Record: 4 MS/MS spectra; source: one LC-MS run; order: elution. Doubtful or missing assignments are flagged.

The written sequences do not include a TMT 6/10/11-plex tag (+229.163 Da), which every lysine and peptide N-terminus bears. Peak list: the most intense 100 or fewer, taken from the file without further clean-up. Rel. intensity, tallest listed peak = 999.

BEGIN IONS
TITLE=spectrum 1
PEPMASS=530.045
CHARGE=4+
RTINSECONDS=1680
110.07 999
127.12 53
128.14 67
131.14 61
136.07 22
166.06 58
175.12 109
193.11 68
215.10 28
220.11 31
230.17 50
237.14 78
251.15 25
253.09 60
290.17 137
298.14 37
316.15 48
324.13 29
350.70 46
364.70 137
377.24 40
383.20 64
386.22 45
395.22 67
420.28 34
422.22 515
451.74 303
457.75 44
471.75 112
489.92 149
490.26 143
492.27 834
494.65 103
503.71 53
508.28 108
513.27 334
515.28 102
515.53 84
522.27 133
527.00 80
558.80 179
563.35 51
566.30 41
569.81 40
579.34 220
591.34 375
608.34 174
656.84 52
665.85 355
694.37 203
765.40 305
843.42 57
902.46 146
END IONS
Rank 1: unidentified

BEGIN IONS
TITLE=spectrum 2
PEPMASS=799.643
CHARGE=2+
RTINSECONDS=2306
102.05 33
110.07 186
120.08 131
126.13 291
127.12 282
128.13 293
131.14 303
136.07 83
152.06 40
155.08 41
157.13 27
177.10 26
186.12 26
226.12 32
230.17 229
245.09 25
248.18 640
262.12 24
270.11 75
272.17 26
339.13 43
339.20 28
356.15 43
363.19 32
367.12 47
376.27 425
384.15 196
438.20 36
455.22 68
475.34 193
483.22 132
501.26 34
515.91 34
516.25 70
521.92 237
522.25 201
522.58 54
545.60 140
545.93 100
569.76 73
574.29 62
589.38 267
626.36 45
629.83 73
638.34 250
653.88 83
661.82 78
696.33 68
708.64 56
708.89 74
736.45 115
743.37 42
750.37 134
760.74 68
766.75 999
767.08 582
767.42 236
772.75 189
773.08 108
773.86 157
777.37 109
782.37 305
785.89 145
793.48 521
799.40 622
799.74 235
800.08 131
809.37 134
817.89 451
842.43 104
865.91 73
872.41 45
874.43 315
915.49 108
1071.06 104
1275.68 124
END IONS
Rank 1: unidentified

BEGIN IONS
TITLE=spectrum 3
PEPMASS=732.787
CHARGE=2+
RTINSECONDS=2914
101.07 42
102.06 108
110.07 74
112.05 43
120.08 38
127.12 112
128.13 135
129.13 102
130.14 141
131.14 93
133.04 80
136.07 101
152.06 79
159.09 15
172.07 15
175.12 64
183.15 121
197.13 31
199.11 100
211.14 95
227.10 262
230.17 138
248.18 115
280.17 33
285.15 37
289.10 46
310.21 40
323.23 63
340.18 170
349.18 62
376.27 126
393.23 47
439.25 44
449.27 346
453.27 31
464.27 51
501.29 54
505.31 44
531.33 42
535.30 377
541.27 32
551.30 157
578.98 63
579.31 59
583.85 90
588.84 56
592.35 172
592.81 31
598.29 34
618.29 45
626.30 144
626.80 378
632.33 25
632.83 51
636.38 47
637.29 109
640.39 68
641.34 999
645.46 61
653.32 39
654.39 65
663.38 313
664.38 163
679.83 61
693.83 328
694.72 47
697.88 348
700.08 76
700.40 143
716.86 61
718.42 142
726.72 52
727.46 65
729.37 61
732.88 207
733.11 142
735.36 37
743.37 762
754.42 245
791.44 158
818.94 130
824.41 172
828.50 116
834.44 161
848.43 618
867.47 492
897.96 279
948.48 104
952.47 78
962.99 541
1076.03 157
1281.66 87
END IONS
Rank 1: no peptide assigned

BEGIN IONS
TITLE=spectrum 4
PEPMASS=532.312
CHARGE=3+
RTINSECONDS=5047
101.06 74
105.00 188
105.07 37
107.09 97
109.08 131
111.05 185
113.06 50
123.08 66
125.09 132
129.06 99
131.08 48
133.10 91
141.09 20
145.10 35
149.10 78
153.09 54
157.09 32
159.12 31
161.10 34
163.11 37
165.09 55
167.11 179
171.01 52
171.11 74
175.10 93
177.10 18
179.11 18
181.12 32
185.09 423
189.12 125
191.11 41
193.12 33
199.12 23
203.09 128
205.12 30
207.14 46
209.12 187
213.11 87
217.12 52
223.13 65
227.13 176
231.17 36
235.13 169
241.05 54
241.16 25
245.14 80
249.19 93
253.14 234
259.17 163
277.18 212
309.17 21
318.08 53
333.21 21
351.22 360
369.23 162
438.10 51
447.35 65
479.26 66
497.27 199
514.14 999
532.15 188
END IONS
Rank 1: TNSLSRPGALPPR
P(correct): 20%
Next best: LQRQSDARHVR, 15%; another sequence or form, 65%
The fragments do not clearly separate these candidates.
Fragment ions for the first candidate: y5^2 277.18, y3-H2O 351.22, y3 369.23

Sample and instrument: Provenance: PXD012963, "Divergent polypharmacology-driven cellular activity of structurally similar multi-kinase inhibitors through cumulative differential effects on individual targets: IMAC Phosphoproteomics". Source species: Homo sapiens. Recorded for this sample: strain: NCI-H1155; material: cells; health: lung cancer cell line; dose: 1 µM; time: 3 h; extract: IMAC phosphopeptide enrichment; tmt channels: DMSO vehicle, foretinib, cabozantinib (duplicates each). For digestion, trypsin was used. Run on Q Exactive.